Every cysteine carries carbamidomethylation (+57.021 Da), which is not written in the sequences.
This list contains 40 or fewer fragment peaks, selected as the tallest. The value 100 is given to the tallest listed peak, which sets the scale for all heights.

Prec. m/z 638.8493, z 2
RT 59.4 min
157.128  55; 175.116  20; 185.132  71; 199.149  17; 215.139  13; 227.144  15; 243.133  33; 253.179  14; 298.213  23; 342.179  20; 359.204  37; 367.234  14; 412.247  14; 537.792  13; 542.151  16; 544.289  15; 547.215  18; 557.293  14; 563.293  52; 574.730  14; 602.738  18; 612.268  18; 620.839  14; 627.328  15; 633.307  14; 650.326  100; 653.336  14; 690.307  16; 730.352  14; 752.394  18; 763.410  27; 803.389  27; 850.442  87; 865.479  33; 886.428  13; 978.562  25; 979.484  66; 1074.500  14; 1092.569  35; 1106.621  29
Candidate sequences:
* ALLESLSGFPSR: 0.99
Modifications: none
Theoretical neutral mass: 1275.6823 Da
Error: +1.4 ppm
Intensity explained: 46%
Cleavages seen: 7 of 11
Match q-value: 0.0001
Precursor neutral mass: 1275.684 Da
Ions assigned: y3 (359.204); y5 (563.293); y6 (650.326); y7 (763.410); y8 (850.442); y9 (979.484); y10 (1092.569); b3 (298.213); y3-NH3 (342.179); internal-LE-CO (215.139); internal-LE (243.133)

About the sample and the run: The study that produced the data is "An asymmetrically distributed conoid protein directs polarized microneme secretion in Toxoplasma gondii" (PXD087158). The specimen is from Toxoplasma gondii ME49. Sample conditions: extract: streptavidin enrichment of biotinylated proteins, in-gel tryptic digest. Proteins were proteolysed with trypsin.